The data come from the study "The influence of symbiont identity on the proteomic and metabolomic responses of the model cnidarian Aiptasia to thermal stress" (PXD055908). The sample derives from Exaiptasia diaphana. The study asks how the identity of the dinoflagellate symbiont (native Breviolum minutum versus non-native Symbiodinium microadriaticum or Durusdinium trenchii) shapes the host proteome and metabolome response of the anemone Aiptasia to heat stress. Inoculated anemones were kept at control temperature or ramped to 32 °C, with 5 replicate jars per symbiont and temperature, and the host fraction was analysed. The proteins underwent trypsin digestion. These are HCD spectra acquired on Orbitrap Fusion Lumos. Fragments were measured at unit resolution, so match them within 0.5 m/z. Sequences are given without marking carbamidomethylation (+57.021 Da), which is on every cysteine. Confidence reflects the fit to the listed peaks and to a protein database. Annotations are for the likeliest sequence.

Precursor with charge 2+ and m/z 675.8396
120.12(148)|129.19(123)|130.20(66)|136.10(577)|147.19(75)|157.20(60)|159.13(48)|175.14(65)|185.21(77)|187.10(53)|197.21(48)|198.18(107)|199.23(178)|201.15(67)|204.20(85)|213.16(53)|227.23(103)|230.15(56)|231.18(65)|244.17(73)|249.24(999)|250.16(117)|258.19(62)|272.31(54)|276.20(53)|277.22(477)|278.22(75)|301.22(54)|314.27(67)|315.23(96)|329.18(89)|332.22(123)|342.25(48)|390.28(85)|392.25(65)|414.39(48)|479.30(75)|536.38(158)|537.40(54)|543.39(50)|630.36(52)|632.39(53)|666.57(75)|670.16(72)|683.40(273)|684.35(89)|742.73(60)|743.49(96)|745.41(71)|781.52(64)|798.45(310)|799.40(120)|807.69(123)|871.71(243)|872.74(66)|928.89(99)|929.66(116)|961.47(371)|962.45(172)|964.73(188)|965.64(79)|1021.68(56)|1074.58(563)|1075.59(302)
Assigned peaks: immonium F = 120.12; y(1)-H2O = 129.19; y(1) = 147.19; y(2)-NH3 = 187.10; y(2) = 204.20; a(2) = 249.24; b(2) = 277.22; y(3)-H2O = 314.27; y(3)-NH3 = 315.23; y(3) = 332.22; y(6)(2+) = 342.25; b(3) = 390.28; y(4) = 479.30; y(5) = 536.38; y(5) 13C = 537.40; y(6) = 683.40; y(6) 13C = 684.35; y(7) = 798.45; y(7) 13C = 799.40; y(8) = 961.47; y(8) 13C = 962.45; y(9) = 1074.58; y(9) 13C = 1075.59
First choice: YILYDFGFQGK [very high, 99%]
Formula: C67H91N13O17 | Precursor error: -0.7 ppm | Organism: Exaiptasia diaphana | Neutral mass: 1349.665 Da